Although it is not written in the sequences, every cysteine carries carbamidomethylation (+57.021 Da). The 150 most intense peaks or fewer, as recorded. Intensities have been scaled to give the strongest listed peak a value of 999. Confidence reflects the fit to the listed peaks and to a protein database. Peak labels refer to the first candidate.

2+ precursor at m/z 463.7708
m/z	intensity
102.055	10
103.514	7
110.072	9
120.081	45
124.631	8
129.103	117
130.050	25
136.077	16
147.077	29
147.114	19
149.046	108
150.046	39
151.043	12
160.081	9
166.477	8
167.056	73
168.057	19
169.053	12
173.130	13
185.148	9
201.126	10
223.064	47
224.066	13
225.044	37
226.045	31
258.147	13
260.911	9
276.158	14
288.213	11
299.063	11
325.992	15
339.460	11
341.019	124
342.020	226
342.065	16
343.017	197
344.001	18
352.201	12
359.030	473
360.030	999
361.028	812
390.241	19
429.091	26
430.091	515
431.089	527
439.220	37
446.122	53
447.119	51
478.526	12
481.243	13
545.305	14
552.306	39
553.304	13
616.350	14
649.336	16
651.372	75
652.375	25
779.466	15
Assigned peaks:
y1 +K	147.114
y2 +E	276.158
y3 +Y	439.220
y4 +L	552.306
y5 +V	651.372
y6 +K	779.466
y6^2+	390.241
y1-18	129.103
y2-18	258.147
immonium E	102.055
immonium F	120.081
immonium Y	136.077
y4 iso1	553.304
y5 iso1	652.375
Possible sequences:
#1 FKVLYEK: probable
Mods: none; Elemental formula: C46H71N9O11; Calculated monoisotopic mass: 925.5273 Da; Precursor error: -0.3 ppm; Matched intensity: 9%; Bond coverage: 6 of 6; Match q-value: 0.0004; From protein: Cleavage and polyadenylation specificity factor subunit 1 (CPSF1, Q10570); Protein positions: 1160-1166

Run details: The sample comes from Homo sapiens. Conditions of this sample: strain: HepG2; material: cell lysate; extract: biotinylated RNA probe streptavidin pull-down; fraction: gel band 03. The proteins underwent trypsin digestion. For these measurements the instrument was Orbitrap Fusion Lumos.